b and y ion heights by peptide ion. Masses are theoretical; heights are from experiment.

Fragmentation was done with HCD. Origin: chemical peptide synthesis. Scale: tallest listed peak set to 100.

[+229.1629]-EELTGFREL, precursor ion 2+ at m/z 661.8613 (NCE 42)
132.10  8 = y1
359.21  49 = b1
417.25  9 = y3
488.26  100 = b2
531.79  28 = b7(2+)
564.31  6 = y4
596.31  10 = b8(2+)
601.34  42 = b3
621.34  13 = y5
702.39  38 = b4
722.38  27 = y6
759.41  83 = b5
835.47  31 = y7
906.48  20 = b6
964.51  27 = y8

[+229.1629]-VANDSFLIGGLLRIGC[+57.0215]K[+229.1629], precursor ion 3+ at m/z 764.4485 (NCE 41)
329.24  91 = b1
376.28  41 = y1
400.28  38 = b2
431.76  4 = y5(2+)
514.32  28 = b3
536.31  16 = y2
593.33  69 = y3
601.87  7 = y9(2+)
629.35  100 = b4
706.41  41 = y4
714.95  4 = y11(2+)
716.38  79 = b5
832.00  11 = y13(2+)
863.45  97 = b6
975.60  4 = y6
976.53  44 = b7
982.05  4 = y16(2+)
1089.61  12 = b8
1145.70  9 = y8
1202.72  33 = y9
1315.81  20 = y10
1428.89  12 = y11
1575.96  5 = y12
1662.99  4 = y13

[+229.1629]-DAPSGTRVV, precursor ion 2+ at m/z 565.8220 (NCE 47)
118.09  4 = y1
217.15  8 = y2
345.20  100 = b1
358.21  1 = y7(2+)
373.26  6 = y3
416.23  80 = b2
457.75  15 = b7(2+)
474.30  3 = y4
507.28  2 = b8(2+)
513.29  9 = b3
531.32  5 = y5
600.32  28 = b4
618.36  6 = y6
657.34  28 = b5
715.41  19 = y7
758.39  10 = b6
786.45  68 = y8

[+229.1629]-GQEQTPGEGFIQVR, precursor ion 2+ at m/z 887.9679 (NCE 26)
175.12  50 = y1
544.29  50 = b3
672.35  50 = b4
719.42  50 = y6
773.40  100 = b5
1002.54  100 = y9
1056.52  50 = b8

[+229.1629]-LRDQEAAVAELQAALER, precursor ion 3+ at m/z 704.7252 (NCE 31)
175.12  27 = y1
304.16  6 = y2
307.69  34 = b3(2+)
343.25  1 = b1
344.19  2 = y6(2+)
371.72  4 = b4(2+)
400.73  4 = y7(2+)
417.25  9 = y3
436.25  25 = b5(2+)
465.26  1 = y8(2+)
471.76  25 = b6(2+)
488.28  19 = y4
500.77  2 = y9(2+)
507.28  66 = b7(2+)
550.31  1 = y10(2+)
556.82  84 = b8(2+)
559.32  38 = y5
592.34  61 = b9(2+)
614.38  4 = b3
656.86  100 = b10(2+)
687.38  55 = y6
713.40  37 = b11(2+)
777.43  32 = b12(2+)
800.46  43 = y7
812.95  21 = b13(2+)
848.46  20 = b14(2+)
871.48  3 = b5
885.46  1 = y16(2+)
905.01  6 = b15(2+)
929.51  39 = y8
942.52  7 = b6
969.53  12 = b16(2+)
1000.54  63 = y9
1013.56  19 = b7
1099.61  17 = y10
1112.63  11 = b8
1170.65  10 = y11
1183.66  5 = b9
1241.68  9 = y12
1312.71  9 = b10
1370.73  1 = y13
1498.79  8 = y14

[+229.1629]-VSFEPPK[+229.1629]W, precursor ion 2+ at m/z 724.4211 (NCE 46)
205.10  2 = y1
329.24  72 = b1
416.27  100 = b2
562.36  34 = y2
563.34  52 = b3
659.41  83 = y3
692.38  54 = b4
756.46  79 = y4
789.43  10 = b5
885.50  2 = y5
1032.57  1 = y6

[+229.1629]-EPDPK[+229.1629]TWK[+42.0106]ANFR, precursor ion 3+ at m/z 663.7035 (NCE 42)
175.12  38 = y1
322.19  7 = y2
359.21  95 = b1
436.23  6 = y3
456.27  8 = b2
507.27  11 = y4
513.31  7 = b5(2+)
563.83  6 = b6(2+)
571.29  100 = b3
656.87  4 = b7(2+)
661.38  4 = y8(2+)
677.37  8 = y5
709.91  74 = y9(2+)
741.92  4 = b8(2+)
777.44  2 = b9(2+)
815.95  4 = y11(2+)
834.46  2 = b10(2+)
863.45  7 = y6
964.50  11 = y7

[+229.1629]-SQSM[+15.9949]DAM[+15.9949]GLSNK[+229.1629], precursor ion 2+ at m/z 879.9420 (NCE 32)
317.20  43 = b1
376.28  52 = y1
445.26  49 = b2
490.32  37 = y2
532.29  28 = b3
577.35  67 = y3
679.33  15 = b4
690.43  14 = y4
747.46  57 = y5
794.36  100 = b5
865.39  22 = b6
894.49  15 = y6
965.53  80 = y7
1012.43  13 = b7
1069.45  6 = b8
1080.56  14 = y8
1182.53  14 = b9
1227.59  5 = y9
1269.57  5 = b10
1314.62  15 = y10
1383.61  9 = b11